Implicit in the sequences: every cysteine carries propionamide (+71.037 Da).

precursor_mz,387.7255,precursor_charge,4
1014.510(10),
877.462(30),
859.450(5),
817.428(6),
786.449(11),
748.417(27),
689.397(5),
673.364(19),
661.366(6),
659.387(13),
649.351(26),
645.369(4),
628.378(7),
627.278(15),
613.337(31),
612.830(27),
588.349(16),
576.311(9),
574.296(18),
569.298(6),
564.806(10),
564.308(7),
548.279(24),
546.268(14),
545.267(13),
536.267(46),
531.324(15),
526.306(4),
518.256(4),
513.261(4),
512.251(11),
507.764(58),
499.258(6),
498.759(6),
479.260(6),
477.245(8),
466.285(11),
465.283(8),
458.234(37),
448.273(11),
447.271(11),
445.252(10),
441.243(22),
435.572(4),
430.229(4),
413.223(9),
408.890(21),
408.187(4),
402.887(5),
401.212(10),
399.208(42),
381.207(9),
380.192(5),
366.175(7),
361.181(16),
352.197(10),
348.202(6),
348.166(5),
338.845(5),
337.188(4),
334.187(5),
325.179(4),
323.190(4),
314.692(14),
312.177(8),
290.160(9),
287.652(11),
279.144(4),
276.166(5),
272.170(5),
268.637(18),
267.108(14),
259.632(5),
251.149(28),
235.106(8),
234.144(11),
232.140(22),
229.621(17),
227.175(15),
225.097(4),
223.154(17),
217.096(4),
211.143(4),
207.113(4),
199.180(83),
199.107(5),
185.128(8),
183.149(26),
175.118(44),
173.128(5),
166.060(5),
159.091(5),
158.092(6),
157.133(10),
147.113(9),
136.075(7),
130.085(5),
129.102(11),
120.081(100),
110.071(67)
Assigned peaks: 175.118 y1, 312.177 y2, 399.208 y3, 536.267 y4, 268.637 y4 2+, 649.351 y5, 325.179 y5 2+, 748.417 y6, 877.462 y7, 507.764 y8 2+, 338.845 y8 3+, 564.308 y9 2+, 612.830 y10 2+, 408.890 y10 3+, 441.243 y11 3+, 227.175 b2, 158.092 y1-NH3, 518.256 y4-H2O, 259.632 y4-H2O 2+, 859.450 y7-H2O, 430.229 y7-H2O 2+, 498.759 y8-H2O 2+, 199.180 a2, 183.149 internal LP-CO, 211.143 internal LP, 223.154 internal IH-CO, 225.097 internal HS, 251.149 internal IH, 267.108 internal HE, 348.166 internal HEV-H2O, 348.202 internal PIH, 366.175 internal HEV, 380.192 internal IHE, 445.252 internal PPIH, 477.245 internal PIHE, 479.260 internal IHEV, 574.296 internal PPIHE, 576.311 internal PIHEV, 673.364 internal PPIHEV, 689.397 internal PIHEVI, 110.071 imm H, 499.258 y8-H2O 2+ isotope, 564.806 y9 2+ isotope, 613.337 y10 2+ isotope
Best hit: LLPPIHEVIHSHR 0.99
Modifications: none
Molecular formula: C71H114N22O17
Theoretical neutral mass: 1546.8732 Da
Mass error: -0.2 ppm
Explained intensity: 57%
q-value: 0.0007
From protein: Hyaluronan and proteoglycan link protein 2 (HAPLN2, Q9GZV7)
Location: 37-49
Protein's organism: Homo sapiens
Peptide ends: one end was not made by the enzyme
Residues the ladder does not order: none

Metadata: The sample was taken from Homo sapiens. The sample: material: brain tissue, Brodmann area 39; extract: sarkosyl-insoluble fraction; clinical group: corticobasal degeneration. The proteins had been digested by trypsin. MS instrument: Q Exactive HF | fragmentation: HCD.